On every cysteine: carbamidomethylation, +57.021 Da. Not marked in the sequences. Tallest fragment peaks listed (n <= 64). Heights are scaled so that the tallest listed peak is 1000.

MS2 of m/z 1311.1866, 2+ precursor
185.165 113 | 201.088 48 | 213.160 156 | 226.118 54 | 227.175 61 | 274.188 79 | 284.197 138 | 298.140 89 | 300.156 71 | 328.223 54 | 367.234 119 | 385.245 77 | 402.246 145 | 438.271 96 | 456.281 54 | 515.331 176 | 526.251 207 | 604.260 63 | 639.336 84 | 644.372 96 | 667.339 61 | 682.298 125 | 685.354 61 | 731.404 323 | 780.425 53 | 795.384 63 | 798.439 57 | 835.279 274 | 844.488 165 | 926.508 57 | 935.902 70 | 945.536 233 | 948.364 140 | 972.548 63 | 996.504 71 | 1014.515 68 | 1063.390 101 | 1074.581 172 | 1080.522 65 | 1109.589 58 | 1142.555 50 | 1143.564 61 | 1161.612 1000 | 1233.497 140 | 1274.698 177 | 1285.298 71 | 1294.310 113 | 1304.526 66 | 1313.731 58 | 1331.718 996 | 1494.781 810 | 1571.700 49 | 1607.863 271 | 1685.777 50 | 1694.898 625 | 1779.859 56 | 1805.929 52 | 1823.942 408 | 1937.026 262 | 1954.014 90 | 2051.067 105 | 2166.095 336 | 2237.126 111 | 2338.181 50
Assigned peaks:
274.19: y2
402.25: y3
515.33: y4
644.37: y5
731.40: y6
844.49: y7
945.54: y8
1074.58: y9
1161.61: y10
1274.70: y11
1331.72: y12
1494.78: y13
1607.86: y14
1694.90: y15
1823.94: y16
1937.03: y17
2051.07: y18
2166.10: y19
2237.13: y20
2338.18: y21
213.16: b2
284.20: b3
385.25: b4
456.28: b5
685.35: b7
798.44: b8
1014.52: b10
1805.93: y16-H2O
367.23: b4-H2O
438.27: b5-H2O
667.34: b7-H2O
780.43: b8-H2O
996.50: b10-H2O
1109.59: b11-H2O
185.17: a2
Suggested sequence: LVATAN(deam)NLESLYGISETLSELQVR [0.80] / LVATANN(deam)LESLYGISETLSELQVR [0.20]
Too few site-determining ions to place the modification firmly.
Protein match: tRNA (guanine(46)-N(7))-methyltransferase (cbiT, P73547) | Position in protein: 168-191

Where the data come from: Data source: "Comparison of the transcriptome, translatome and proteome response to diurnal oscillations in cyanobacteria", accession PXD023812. The biological material was derived from Synechocystis sp. PCC 6803 substr. GT-I. The protein sample was treated with trypsin for digestion. Instrument used: Q Exactive HF. Fragmentation used: HCD.